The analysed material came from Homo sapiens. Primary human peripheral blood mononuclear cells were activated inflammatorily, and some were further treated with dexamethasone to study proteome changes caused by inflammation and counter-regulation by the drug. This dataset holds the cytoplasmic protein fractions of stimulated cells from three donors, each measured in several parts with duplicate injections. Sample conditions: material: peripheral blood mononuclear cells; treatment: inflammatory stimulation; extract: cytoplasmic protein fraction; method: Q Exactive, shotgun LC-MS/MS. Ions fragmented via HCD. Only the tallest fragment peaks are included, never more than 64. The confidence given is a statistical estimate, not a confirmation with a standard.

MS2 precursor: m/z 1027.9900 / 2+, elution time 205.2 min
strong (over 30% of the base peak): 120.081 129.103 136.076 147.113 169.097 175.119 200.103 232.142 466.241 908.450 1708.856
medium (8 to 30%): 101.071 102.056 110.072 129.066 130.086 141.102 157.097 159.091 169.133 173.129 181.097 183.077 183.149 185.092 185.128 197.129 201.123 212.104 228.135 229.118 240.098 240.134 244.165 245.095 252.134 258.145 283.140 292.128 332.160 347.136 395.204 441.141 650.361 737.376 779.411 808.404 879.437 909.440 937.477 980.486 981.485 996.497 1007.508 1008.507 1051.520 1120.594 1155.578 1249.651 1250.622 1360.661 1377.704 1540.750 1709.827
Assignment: AQM[+15.9949]PAYQELVEEAIAYGR
P(correct): 0.90
Alternatives: none found
Elemental formula: C90H139N23O30S; Calculated monoisotopic mass: 2053.9779 Da; Share of listed intensity explained: 54%; Source protein: Transaldolase (TALDO1, P37837); Location: 53-70
Peak annotations:
175.119	y1
232.142	y2
395.204	y3
466.241	y4
650.361	y6
779.411	y7
908.450	y8
1007.508	y9
1120.594	y10
1249.651	y11
1377.704	y12
1540.750	y13
1708.856	y15
200.103	b2
347.136	b3
1360.661	y12-NH3
183.077	b2-NH3
283.140	b3-CH4SO
141.102	internal PA-CO
169.097	internal PA
185.128	internal AI
201.123	internal VE-CO
229.118	internal VE
245.095	internal M[+15.9949]P
292.128	internal YQ
332.160	internal PAY
101.071	immonium Q
102.056	immonium E
136.076	immonium Y
1008.507	y9 13C